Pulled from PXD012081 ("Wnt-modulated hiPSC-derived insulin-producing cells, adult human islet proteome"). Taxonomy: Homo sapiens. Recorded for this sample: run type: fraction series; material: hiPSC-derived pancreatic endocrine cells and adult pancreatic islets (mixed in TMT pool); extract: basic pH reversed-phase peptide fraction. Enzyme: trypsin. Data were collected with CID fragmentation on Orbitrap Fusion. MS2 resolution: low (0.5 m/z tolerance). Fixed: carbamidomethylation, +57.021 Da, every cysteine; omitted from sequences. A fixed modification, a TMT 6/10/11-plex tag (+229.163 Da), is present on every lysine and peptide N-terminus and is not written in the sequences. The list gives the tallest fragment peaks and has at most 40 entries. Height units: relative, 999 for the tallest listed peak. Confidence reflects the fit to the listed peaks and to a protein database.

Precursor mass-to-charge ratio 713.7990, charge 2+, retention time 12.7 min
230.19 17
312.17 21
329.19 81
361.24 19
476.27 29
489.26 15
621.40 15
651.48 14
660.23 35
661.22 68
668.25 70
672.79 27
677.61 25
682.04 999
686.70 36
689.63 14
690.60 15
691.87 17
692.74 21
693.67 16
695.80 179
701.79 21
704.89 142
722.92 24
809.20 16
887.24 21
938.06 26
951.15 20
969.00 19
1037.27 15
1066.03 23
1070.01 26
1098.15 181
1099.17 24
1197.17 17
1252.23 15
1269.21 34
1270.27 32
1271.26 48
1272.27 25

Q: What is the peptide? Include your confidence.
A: {"MQCCCEPGR": "almost certain, 99%"}

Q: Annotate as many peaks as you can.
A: y3 = 329.19, y7 = 938.06, y8 = 1066.03, b4 = 809.20, b6 = 1098.15, b8 = 1252.23, b5-H2O = 951.15, p-H2O^2 = 704.89, b6+i = 1099.17